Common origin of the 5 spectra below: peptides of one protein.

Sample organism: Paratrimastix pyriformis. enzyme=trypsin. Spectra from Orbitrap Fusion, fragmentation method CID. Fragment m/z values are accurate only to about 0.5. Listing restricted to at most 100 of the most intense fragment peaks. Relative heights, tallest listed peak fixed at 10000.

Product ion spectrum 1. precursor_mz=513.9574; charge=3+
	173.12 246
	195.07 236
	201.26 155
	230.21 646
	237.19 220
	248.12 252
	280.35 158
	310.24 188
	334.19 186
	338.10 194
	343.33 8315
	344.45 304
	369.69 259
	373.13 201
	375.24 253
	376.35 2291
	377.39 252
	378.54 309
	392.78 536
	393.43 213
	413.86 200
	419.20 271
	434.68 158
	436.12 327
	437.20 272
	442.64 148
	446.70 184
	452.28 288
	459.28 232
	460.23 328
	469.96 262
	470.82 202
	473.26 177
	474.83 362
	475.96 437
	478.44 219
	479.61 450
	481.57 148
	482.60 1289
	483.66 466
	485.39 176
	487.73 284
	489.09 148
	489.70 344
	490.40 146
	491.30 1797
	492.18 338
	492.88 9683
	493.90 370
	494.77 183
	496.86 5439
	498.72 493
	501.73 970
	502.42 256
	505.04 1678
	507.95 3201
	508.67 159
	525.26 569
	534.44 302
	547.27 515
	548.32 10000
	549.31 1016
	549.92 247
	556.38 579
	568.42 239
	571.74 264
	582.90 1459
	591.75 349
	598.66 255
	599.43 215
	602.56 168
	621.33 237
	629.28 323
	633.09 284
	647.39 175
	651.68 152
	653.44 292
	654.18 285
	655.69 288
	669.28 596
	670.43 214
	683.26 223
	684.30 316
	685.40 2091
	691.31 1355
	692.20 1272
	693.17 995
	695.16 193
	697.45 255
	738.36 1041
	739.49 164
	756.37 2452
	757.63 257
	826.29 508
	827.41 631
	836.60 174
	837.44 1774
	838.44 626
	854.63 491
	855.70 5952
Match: (tmt)-YYLSVHGDK(tmt)
Match probability: 99%
Fragment matches:
343.33 y(4)++
376.35 y(1)
377.39 y(1) isotope
491.30 y(2)
492.18 y(2) isotope
492.88 y(7)++
496.86 b(6)++
507.95 precursor-H2O+++
548.32 y(3)
549.31 y(3) isotope
556.38 b(2)
582.90 b(8)++
685.40 y(4)
738.36 b(4)-H2O
739.49 b(4)-H2O isotope
756.37 b(4)
837.44 b(5)-H2O
838.44 b(5)-H2O isotope
855.70 b(5)

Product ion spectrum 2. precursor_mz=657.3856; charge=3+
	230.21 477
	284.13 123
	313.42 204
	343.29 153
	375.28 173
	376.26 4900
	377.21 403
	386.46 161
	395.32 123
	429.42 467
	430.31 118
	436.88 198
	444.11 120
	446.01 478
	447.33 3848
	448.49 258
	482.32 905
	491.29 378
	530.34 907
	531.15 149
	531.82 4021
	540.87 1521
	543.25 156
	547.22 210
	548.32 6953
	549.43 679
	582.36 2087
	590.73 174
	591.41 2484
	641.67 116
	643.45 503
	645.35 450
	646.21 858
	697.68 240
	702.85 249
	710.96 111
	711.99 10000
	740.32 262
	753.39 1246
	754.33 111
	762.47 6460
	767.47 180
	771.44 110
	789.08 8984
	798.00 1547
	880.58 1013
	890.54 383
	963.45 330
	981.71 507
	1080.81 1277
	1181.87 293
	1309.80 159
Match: (tmt)-LC(cam)YTITVTQITAK(tmt)
Match probability: 99%
Fragment matches:
343.29 b(1)
376.26 y(1)
377.21 y(1) isotope
429.42 y(2)-H2O
430.31 y(2)-H2O isotope
446.01 y(6)++
447.33 y(2)
448.49 y(2) isotope
482.32 b(6)-H2O++
491.29 b(6)++
530.34 y(3)-H2O
531.15 y(3)-H2O isotope
531.82 b(7)-H2O++
540.87 b(7)++
548.32 y(3)
549.43 y(3) isotope
582.36 b(8)-H2O++
591.41 b(8)++
643.45 y(4)-H2O
646.21 b(9)-H2O++
702.85 b(10)-H2O++
711.99 b(10)++
753.39 b(11)-H2O++
762.47 b(11)++
789.08 b(12)-H2O++
798.00 b(12)++
880.58 b(5)
890.54 y(6)
963.45 b(6)-H2O
981.71 b(6)
1080.81 b(7)
1181.87 b(8)
1309.80 b(9)

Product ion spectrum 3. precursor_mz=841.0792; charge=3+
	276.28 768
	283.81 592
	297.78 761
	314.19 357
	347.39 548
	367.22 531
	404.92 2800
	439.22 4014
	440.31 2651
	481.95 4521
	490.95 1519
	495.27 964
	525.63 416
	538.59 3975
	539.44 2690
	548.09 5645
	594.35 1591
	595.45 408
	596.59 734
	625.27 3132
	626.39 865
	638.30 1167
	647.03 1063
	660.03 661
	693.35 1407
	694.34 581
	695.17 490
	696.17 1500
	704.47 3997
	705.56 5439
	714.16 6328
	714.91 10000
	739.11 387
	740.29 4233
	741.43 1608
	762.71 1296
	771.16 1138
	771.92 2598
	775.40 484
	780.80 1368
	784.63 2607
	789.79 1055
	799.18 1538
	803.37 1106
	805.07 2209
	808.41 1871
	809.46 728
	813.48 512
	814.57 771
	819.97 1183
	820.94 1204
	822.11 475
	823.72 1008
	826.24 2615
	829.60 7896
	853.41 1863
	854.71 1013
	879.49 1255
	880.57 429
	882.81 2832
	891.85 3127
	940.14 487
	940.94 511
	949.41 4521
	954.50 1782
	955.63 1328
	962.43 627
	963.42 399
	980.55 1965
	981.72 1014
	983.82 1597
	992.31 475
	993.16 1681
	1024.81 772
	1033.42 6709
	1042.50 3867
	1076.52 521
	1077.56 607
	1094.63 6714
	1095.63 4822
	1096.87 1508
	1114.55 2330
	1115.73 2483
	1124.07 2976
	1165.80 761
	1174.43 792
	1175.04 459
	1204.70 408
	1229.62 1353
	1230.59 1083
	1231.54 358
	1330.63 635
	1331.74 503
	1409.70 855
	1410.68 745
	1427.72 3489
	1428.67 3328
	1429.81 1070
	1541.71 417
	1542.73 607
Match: (tmt)-HQVVDATNPTDC(cam)TLDSVYTR
Match probability: 99%
Fragment matches:
276.28 y(2)
297.78 b(3)++
347.39 b(4)++
367.22 b(1)
404.92 b(5)++
439.22 y(3)
490.95 b(7)++
495.27 b(2)
538.59 y(4)
548.09 b(8)++
594.35 b(3)
595.45 b(3) isotope
596.59 b(9)++
625.27 y(5)
626.39 y(5) isotope
647.03 b(10)++
693.35 b(4)
694.34 b(4) isotope
704.47 b(11)++
714.16 y(12)++
740.29 y(6)
741.43 y(6) isotope
775.40 b(12)-H2O++
784.63 b(12)++
808.41 b(5)
809.46 b(5) isotope
853.41 y(7)
879.49 b(6)
880.57 b(6) isotope
891.85 b(14)++
940.14 b(15)-H2O++
949.41 b(15)++
954.50 y(8)
955.63 y(8) isotope
980.55 b(7)
981.72 b(7) isotope
1042.50 b(17)++
1076.52 b(8)-H2O
1077.56 b(8)-NH3
1094.63 b(8)
1095.63 b(8) isotope
1114.55 y(9)
1229.62 y(10)
1230.59 y(10) isotope
1330.63 y(11)
1331.74 y(11) isotope
1427.72 y(12)
1428.67 y(12) isotope
1541.71 y(13)

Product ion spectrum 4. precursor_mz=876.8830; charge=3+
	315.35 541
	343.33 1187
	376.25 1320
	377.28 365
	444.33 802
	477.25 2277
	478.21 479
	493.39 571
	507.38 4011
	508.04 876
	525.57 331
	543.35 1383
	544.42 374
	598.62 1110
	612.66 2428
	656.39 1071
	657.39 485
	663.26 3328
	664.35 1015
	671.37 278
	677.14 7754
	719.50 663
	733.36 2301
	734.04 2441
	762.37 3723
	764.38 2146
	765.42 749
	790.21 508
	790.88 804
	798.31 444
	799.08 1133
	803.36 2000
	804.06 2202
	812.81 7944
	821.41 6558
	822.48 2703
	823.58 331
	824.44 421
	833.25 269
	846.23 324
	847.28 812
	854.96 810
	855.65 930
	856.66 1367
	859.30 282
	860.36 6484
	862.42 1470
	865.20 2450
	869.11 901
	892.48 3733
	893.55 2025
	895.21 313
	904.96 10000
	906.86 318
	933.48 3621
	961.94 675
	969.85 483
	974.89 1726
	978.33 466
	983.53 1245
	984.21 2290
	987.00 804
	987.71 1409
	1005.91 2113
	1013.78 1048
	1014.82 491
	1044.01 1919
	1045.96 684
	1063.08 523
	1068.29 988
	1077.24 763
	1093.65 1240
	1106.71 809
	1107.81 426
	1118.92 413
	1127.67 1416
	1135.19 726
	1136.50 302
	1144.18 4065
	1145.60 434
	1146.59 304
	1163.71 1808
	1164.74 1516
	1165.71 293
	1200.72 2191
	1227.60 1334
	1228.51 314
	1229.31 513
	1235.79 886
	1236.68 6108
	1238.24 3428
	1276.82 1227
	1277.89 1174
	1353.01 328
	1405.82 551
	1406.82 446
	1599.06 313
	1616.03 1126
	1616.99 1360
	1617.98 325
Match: (tmt)-LTVIK(tmt)PIELGTLAGTWTK(tmt)
Match probability: 99%
Fragment matches:
343.33 b(1)
376.25 y(1)
377.28 y(1) isotope
444.33 b(2)
477.25 y(2)
478.21 y(2) isotope
507.38 b(5)++
543.35 b(3)
544.42 b(3) isotope
612.66 b(7)++
656.39 b(4)
657.39 b(4) isotope
663.26 y(3)
664.35 y(3) isotope
677.14 b(8)++
733.36 b(9)++
762.37 b(10)++
764.38 y(4)
765.42 y(4) isotope
803.36 y(5)-H2O or b(11)-H2O++
812.81 b(11)++
821.41 y(5)
822.48 y(5) isotope
869.11 b(12)++
892.48 y(6)
893.55 y(6) isotope
904.96 b(13)++
933.48 b(14)++
983.53 b(15)++
987.00 y(14)++
1013.78 b(5)
1014.82 b(5) isotope
1044.01 y(15)++
1093.65 b(6)-NH3 or y(16)++
1106.71 y(8)
1107.81 y(8) isotope
1127.67 b(17)++
1144.18 y(17)++
1145.60 y(9)-H2O
1163.71 y(9)
1164.74 y(9) isotope
1276.82 y(10)
1277.89 y(10) isotope
1405.82 y(11)
1406.82 y(11) isotope

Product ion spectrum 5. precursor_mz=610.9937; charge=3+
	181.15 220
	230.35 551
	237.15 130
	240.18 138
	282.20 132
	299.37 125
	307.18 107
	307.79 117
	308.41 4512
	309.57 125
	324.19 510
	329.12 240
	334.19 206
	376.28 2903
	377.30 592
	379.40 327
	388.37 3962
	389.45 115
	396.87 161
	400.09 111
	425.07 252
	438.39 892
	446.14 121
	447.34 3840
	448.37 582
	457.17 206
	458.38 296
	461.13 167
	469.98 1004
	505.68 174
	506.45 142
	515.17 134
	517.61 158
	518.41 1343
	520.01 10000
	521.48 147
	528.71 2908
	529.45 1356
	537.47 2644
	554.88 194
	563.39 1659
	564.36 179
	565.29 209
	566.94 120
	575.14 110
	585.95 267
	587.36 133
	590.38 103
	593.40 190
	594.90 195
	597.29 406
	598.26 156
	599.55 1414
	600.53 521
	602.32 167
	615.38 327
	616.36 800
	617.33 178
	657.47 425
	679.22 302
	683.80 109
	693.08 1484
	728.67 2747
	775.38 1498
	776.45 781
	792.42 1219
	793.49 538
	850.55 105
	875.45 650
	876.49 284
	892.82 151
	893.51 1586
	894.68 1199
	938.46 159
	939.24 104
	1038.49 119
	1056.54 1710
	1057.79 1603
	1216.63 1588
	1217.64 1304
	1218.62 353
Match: (tmt)-FGMGGLTYC(cam)PAAK(tmt)
Match probability: 99%
Fragment matches:
308.41 y(4)++
376.28 y(1)
377.30 b(1)
438.39 b(7)-H2O++
447.34 y(2)
448.37 y(2) isotope
469.98 y(6)++
518.41 y(3)
520.01 b(8)-H2O++ or y(7)++
528.71 b(8)++
565.29 b(3)
615.38 y(4)
657.47 b(10)++
679.22 b(5)
693.08 b(11)++
728.67 b(12)++
775.38 y(5)
776.45 y(5) isotope
792.42 b(6)
793.49 b(6) isotope
875.45 b(7)-H2O
876.49 b(7)-H2O isotope
893.51 b(7)
1056.54 b(8)
1216.63 b(9)
1217.64 b(9) isotope

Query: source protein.
Tenascin (PAPYR_951, A0ABQ8UT77).